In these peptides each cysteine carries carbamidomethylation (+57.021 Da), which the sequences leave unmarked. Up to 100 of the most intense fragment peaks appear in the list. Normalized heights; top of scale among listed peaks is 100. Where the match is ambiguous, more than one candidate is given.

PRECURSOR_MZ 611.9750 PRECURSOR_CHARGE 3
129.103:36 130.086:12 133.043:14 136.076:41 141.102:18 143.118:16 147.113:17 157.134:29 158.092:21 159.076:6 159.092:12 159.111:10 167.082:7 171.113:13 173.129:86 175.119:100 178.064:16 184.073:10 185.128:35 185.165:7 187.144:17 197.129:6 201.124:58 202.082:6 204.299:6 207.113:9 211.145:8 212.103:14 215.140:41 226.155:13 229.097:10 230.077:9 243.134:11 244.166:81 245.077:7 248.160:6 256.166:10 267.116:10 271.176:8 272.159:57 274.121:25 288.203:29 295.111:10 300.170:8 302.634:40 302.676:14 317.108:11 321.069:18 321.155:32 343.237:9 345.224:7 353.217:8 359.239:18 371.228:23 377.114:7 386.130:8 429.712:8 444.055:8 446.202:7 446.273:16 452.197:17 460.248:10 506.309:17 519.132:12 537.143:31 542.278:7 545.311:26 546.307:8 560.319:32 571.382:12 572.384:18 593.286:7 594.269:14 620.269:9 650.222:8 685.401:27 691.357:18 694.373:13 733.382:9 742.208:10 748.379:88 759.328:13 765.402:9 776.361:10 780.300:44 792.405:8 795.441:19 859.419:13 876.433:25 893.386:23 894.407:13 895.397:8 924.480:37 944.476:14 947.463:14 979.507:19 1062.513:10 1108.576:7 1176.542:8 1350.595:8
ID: SIAVLSSGGDAQGMNSAIR
Conf.: 99%
Modifications: none | Chemical formula: C74H128N24O28S | Cleavages seen: 15 of 18 | From protein: ATP-dependent 6-phosphofructokinase (EmuJ_001128600, A0A068YG69) | Location: 55-73 | Species: Echinococcus multilocularis | Order taken from the database: S1-I2
Assignments: 158.092: y1-NH3 | 173.129: a2 | 175.119: y1 | 184.073: internal-SGG-H2O | 201.124: b2 | 202.082: internal-SGG | 230.077: internal-GGD | 244.166: a3 | 271.176: y2-NH3 | 272.159: b3 | 288.203: y2 | 317.108: internal-SGGD | 343.237: a4 | 353.217: b4-H2O | 359.239: y3 | 371.228: b4 | 429.712: y8-H2O²⁺ | 446.273: y4 | 560.319: y5 | 691.357: y6 | 748.379: y7 | 859.419: y8-NH3 | 876.433: y8 | 947.463: y9 | 1062.513: y10 | 1176.542: y12 | 1350.595: y14

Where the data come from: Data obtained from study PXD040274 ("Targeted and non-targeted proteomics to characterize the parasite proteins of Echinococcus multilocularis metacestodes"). The material is from Echinococcus multilocularis. Recorded for this sample: material: metacestode vesicle tissue; method: nanoLC C18, Q Exactive, data-dependent label-free. Proteins were cut into peptides with trypsin. Dissociation method: HCD.